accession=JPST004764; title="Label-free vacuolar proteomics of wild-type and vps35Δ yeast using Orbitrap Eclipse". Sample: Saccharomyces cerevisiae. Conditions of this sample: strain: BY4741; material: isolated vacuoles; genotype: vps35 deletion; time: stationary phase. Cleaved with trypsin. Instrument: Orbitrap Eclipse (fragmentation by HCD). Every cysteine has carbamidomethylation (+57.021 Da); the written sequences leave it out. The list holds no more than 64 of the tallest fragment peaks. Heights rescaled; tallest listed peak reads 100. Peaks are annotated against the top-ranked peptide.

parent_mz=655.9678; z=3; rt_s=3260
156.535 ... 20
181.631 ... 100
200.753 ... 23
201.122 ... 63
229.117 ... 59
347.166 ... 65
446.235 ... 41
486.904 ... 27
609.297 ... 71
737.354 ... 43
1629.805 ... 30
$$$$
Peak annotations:
347.166 → y3
446.235 → y4
609.297 → y5
737.354 → y6
229.117 → b2
201.122 → a2
Peptide call: DLIDEAQSNGWQYVGDR (90%)
Modified residues: none; Molecular formula: C84H124N24O31; Calculated mass: 1964.8864 Da; Cleavages seen: 5 of 16; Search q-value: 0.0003; Protein: Repressible alkaline phosphatase (PHO8, P11491); Taxon: Saccharomyces cerevisiae